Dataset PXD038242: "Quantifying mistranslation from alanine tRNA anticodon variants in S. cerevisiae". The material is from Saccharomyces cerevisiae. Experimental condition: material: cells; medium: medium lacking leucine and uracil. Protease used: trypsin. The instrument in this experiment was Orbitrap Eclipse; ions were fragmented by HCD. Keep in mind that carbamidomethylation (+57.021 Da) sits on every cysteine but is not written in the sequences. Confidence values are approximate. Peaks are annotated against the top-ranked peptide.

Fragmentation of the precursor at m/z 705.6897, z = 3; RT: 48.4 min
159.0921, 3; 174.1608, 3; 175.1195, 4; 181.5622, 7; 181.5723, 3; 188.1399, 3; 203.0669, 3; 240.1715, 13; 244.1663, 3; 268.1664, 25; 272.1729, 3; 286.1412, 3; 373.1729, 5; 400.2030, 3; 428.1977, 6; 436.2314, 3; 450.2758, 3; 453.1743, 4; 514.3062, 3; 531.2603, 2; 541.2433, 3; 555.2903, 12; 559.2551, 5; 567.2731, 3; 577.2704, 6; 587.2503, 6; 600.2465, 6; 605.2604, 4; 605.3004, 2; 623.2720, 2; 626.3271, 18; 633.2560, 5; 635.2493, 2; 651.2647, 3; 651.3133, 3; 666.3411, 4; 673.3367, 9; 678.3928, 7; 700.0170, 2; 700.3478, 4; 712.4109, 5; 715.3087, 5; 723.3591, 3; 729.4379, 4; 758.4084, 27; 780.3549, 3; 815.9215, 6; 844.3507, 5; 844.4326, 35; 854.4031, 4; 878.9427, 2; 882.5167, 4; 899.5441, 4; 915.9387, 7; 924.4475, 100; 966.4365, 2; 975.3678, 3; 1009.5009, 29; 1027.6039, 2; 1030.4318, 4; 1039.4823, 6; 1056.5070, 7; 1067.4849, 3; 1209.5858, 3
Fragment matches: {"175.12": "y1", "272.17": "y2", "729.44": "y6", "899.54": "y8", "450.28": "y8++", "1027.60": "y9", "514.31": "y9++", "678.39": "y13++", "758.41": "y14++", "815.92": "y15++", "844.43": "y16++", "924.45": "y17++", "1009.50": "y18++", "673.34": "y18+++", "268.17": "b2", "428.20": "b3", "600.25": "b5", "975.37": "b9", "712.41": "y6-NH3", "882.52": "y8-NH3", "915.94": "y17-NH3++", "240.17": "a2", "400.20": "a3", "700.02": "p-NH3+++", "700.35": "p-NH3+++ 13C"}
Call: PK[Acetyl]CGDCGSALQGISTLRPR
Assignment confidence: near certain
Theoretical neutral mass: 2114.0361 Da; Precursor mass error: +5.3 ppm; Observed mass: 2114.047 Da; Order not shown by the fragments: G7-A9, G12-I13, S14-R17